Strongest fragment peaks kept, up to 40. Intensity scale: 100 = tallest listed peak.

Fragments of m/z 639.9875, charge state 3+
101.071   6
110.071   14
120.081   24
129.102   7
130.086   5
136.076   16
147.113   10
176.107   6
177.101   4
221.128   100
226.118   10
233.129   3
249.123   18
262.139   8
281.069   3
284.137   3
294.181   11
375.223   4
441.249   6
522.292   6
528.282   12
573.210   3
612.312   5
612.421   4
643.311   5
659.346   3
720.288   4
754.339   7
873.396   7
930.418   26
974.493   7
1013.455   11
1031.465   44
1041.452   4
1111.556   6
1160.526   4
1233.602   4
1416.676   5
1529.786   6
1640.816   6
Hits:
1. YPQLTGFHSDLHFLDK [near certain, 99%]
PTMs: none | Monoisotopic mass: 1916.9421 Da | Bond coverage: 9 of 15 | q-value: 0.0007 | Measured neutral mass: 1916.941 Da | Order not shown by the fragments: Y1-Q3, T5-F7, S9-L11
Peaks accounted for: 101.07 [imm. Q], 110.07 [imm. H], 120.08 [imm. F], 129.10 [y1-H2O], 130.09 [y1-NH3], 136.08 [imm. Y], 147.11 [y1], 233.13 [a2], 262.14 [y2], 375.22 [y3], 522.29 [y4], 643.31 [b6-NH3], 659.35 [y5], 974.49 [y8], 1111.56 [y9], 1416.68 [y12], 1529.79 [y13], 1640.82 [y14-NH3]

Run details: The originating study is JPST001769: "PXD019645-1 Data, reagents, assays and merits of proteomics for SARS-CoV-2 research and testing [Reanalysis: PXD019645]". The proteins were cleaved with trypsin. The experiment used Orbitrap Fusion Lumos as its mass spectrometer.